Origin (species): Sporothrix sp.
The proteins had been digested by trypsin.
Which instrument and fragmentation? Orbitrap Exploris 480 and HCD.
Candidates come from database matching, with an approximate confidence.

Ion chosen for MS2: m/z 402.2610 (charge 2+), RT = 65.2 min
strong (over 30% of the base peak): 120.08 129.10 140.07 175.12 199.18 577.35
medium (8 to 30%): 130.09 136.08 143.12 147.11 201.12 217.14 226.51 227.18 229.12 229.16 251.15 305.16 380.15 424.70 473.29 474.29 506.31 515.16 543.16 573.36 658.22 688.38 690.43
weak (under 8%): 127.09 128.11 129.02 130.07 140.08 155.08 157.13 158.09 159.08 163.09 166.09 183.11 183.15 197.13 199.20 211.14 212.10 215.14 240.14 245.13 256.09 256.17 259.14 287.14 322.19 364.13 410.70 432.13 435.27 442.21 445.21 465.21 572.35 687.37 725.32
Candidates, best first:
- IIAAIFR (prob. 99%)
Modified residues: none
Formula: C39H66N10O8
Calculated mass: 802.5065 Da
Residues the ladder does not order: none
Peak assignments: y5+ at 577.35 | Imm-F at 120.08 | a2+ at 199.18 | y1+ at 175.12 | b2+ at 227.18 | y6+ at 690.43 | y4+ at 506.31 | y2-NH3+ at 305.16 | y1-NH3+ at 158.09 | int(IAA) at 256.17 | y3+ at 435.27 | y2+ at 322.19